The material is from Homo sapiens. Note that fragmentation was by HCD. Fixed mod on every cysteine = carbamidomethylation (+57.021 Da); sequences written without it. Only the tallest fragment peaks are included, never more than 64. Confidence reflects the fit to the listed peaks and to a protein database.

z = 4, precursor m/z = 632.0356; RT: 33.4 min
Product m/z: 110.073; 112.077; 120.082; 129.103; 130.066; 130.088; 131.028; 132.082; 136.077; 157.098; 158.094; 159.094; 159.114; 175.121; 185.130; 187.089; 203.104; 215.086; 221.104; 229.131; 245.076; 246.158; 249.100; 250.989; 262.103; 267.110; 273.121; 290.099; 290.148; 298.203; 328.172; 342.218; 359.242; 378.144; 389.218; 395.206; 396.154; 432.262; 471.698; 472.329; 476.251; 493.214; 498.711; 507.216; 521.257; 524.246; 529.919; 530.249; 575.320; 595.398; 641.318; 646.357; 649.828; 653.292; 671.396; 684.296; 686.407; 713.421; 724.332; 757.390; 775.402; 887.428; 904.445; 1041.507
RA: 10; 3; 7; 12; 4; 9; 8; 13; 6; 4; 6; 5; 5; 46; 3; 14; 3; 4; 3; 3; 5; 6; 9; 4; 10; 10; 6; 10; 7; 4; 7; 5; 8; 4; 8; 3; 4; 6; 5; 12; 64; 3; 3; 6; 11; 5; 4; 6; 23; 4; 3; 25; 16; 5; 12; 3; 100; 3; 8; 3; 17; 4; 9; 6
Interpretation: IAMATDYDCWKEHEEAVSVDR (very strong)
Modified residues: only the fixed ones; Elemental formula: C107H161N29O38S2; Calculated mass: 2524.0999 Da; From protein: S-methyl-5'-thioadenosine phosphorylase (MTAP, Q13126); Taxon: Homo sapiens; Measured neutral mass: 2524.113 Da
Annotated peaks: y4 476.251 | y1 175.121 | y6 646.357 | y5 575.320 | y7 775.402 | y11 2+ 649.828 | y9 2+ 521.257 | internal EH 267.110 | H immonium 110.073 | y8 904.445 | internal EH-H2O 249.100 | y3 389.218 | y2 290.148 | Y immonium 136.077 | y9 1041.507 | y2-NH3 273.121 | y1-NH3 158.094 | W immonium 159.094 | internal EHE-H2O 378.144 | internal EHE 396.154 | b2 185.130 | internal KEH 395.206 | y11-NH3 2+ 641.318 | y7-H2O 757.390